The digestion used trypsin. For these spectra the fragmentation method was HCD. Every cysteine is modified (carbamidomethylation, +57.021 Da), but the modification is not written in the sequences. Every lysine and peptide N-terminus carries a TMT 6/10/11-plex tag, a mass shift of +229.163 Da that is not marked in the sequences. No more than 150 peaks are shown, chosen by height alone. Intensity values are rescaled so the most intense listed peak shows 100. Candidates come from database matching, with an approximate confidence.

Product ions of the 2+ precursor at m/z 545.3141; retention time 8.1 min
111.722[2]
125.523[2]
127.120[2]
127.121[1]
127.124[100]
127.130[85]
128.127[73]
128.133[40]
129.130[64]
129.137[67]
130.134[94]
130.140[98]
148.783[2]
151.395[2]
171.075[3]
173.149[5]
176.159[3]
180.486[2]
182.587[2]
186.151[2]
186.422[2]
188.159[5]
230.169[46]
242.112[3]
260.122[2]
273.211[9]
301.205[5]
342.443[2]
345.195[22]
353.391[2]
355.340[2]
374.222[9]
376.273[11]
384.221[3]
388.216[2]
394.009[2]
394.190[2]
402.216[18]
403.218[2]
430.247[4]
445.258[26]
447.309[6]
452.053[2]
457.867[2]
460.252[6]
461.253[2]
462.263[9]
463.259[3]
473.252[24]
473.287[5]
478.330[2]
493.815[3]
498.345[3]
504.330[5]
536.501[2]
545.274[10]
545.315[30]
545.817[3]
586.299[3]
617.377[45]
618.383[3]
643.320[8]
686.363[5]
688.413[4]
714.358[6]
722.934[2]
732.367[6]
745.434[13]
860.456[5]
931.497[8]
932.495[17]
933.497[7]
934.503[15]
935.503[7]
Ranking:
1. DGSPGAK: 95%
Modifications: only the fixed ones; Chemical formula: C41[13C]8H82N10[15N]2O15; Monoisotopic mass: 1088.6232 Da; Precursor error: -8.7 ppm; Matched intensity: 74%; Bonds covered: 5 of 6; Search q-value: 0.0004; Measured neutral mass: 1088.614 Da; Residues the ladder does not order: S3-P4
Fragment assignments: tag reporter 127.124 | tag reporter 130.140 | tag reporter 130.134 | tag reporter 127.130 | tag reporter 128.127 | tag reporter 129.137 | tag reporter 129.130 | intact tag 230.169 | tag reporter 128.133 | prec^2 545.315 | b1 345.195 | b2 402.216 | y6 745.434 | y1 376.273 | a2 374.222 | b5 643.320 | b6 714.358 | y2 447.309 | y3 504.330 | a6 686.363 | y5 688.413 | b4 586.299 | prec^2 isotope 545.817 | internal-GSP 242.112 | tag reporter 127.120 | b2 isotope 403.218 | tag reporter 127.121